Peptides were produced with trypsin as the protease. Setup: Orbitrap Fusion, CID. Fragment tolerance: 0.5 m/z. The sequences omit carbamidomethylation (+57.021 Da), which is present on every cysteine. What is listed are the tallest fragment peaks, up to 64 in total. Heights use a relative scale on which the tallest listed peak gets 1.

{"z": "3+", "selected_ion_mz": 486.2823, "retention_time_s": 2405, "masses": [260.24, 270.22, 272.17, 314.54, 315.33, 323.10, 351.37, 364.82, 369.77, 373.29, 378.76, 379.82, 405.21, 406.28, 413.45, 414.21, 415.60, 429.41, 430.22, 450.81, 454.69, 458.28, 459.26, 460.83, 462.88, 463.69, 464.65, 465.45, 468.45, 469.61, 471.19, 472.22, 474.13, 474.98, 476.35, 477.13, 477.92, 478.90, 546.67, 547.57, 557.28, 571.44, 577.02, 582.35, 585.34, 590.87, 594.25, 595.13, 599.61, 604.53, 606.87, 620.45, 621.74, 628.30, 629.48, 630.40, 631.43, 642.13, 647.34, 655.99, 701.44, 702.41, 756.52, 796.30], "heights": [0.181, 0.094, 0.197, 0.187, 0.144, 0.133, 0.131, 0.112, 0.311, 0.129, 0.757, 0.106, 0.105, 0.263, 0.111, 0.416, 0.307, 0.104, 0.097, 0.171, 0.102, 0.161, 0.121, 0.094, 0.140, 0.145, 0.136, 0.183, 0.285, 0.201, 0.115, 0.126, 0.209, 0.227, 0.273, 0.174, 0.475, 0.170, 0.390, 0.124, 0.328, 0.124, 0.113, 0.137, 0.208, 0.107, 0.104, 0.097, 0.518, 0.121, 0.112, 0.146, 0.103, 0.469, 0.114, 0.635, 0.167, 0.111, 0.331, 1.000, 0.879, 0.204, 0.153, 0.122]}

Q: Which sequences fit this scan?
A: LRESAAQAEQLLK
Estimated probability: 0.99

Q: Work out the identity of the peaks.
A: 260.24 -> y2+; 270.22 -> b2+; 351.37 -> y6++; 369.77 -> b7-H2O++; 373.29 -> y3+; 378.76 -> b7++; 414.21 -> b8++; 415.60 -> y7++; 450.81 -> y8++; 557.28 -> b5+; 594.25 -> y11++; 599.61 -> b11++; 628.30 -> b6+; 629.48 -> b6+ M+1; 630.40 -> y5+; 631.43 -> y5+ M+1; 655.99 -> b12++; 701.44 -> y6+; 702.41 -> y6+ M+1

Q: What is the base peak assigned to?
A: m/z 655.99 = b12++; the first 12 residues (LRESAAQAEQLL), charge 2+.

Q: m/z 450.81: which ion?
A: That peak, m/z 450.81, is y8++: the last 8 residues (AQAEQLLK), charge 2+.